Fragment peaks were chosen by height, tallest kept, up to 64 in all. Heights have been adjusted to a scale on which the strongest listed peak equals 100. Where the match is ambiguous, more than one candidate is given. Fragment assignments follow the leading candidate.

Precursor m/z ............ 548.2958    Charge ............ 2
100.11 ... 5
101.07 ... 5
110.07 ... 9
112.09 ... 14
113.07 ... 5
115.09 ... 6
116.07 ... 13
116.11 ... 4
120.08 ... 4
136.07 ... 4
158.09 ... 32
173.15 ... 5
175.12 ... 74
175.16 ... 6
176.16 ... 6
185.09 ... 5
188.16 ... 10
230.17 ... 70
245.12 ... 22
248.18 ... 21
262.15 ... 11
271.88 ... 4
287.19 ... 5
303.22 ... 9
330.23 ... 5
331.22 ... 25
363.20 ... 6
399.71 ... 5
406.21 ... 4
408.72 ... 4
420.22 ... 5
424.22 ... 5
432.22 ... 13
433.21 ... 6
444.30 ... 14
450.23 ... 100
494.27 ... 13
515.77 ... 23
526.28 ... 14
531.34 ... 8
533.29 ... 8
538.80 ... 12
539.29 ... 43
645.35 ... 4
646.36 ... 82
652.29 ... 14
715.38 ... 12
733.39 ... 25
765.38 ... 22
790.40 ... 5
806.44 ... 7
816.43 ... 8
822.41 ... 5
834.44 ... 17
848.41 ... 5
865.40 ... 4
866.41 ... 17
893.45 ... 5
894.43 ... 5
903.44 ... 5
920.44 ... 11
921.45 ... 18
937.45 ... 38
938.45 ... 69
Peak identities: 450.23: y4 | 646.36: b4 | 175.12: y1 | 230.17: cleaved tag | 539.29: parent-H2O++ | 158.09: y1-NH3 | 733.39: b5 | 331.22: b1 | 765.38: y7 | 245.12: y2-NH3 | 834.44: b6 | 652.29: y6 | 112.09: Imm-R-NH3 | 444.30: b2 | 432.22: y4-H2O | 715.38: b5-H2O | 262.15: y2 | 303.22: a1 | 816.43: b6-H2O | 531.34: b3 | 806.44: a6 | 363.20: y3 | 433.21: y4-NH3
Call: (tmt)-TISDSTSR (prob. 99%)
Bonds covered: 7 of 7 | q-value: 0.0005 | From protein: Zinc finger CCCH-type containing 13 (ZC3H13, A0A8V0XEC8) | Taxon: Gallus gallus | Order taken from the database: none

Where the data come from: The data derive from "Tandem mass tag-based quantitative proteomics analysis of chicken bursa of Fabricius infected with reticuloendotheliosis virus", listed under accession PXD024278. Sample: Gallus gallus. Bursa ground in liquid nitrogen, TCA/acetone precipitation, SDS lysis, trypsin digestion, TMT labelling and pooling, high-pH reversed-phase fractionation into 6 fractions; nanoLC (EASY-nLC 1000) Q Exactive Plus DDA. Experimental condition: strain: specific-pathogen-free chicken; material: bursa of Fabricius; fraction: 8. Cleavage enzyme: trypsin. For these measurements the instrument was Q Exactive Plus and fragmentation was done by HCD.